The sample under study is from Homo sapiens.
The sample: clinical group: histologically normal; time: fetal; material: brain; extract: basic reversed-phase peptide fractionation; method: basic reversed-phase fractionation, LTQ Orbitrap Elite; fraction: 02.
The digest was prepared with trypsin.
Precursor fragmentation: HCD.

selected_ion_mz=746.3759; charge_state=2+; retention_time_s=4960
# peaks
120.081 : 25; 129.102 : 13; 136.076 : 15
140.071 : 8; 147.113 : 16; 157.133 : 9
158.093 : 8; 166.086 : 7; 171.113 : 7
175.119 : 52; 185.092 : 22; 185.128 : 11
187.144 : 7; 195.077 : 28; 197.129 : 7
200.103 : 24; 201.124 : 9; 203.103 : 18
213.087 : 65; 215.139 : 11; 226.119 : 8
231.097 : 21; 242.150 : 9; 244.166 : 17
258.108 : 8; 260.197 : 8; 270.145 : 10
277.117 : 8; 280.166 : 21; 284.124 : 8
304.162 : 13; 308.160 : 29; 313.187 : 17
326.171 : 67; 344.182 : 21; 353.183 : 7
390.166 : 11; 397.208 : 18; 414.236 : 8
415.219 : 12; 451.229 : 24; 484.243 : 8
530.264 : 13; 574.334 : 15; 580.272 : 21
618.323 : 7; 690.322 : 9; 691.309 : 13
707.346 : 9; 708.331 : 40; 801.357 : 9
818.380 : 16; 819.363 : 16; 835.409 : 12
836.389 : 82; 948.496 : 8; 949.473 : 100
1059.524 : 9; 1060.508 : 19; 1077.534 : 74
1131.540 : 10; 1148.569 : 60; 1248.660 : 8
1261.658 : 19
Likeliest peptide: ETLAQLQQEFQ[Deamidated]R
Probability correct: 99%
PTMs: deamidation on Q11
Chemical formula: C64H102N18O23
Monoisotopic mass: 1490.7365 Da
Precursor error: +0.5 ppm
Intensity explained: 75%
Bond coverage: 10 of 11
Protein: Prefoldin subunit 6 (PFDN6, O15212)
Observed mass: 1490.737 Da
Marked peaks: 120.081 imm(F), 157.133 internal-LA-CO, 158.093 y1-NH3, 175.119 y1, 185.128 internal-LA, 187.144 internal-TL-CO, 197.129 internal-TL-H2O, 200.103 internal-AQ, 203.103 a2, 213.087 b2-H2O, 215.139 internal-TL, 231.097 b2, 242.150 internal-QL, 258.108 internal-QE, 277.117 internal-EF, 304.162 y2, 313.187 internal-LAQ, 326.171 b3-H2O, 344.182 b3, 397.208 b4-H2O, 414.236 internal-TLAQ, 415.219 b4, 451.229 y3, 530.264 y8-H2O++, 580.272 y4, 690.322 y5-H2O, 691.309 y5-NH3, 708.331 y5, 818.380 y6-H2O, 819.363 y6-NH3, 836.389 y6, 949.473 y7, 1059.524 y8-H2O, 1060.508 y8-NH3, 1077.534 y8, 1131.540 y9-NH3, 1148.569 y9, 1261.658 y10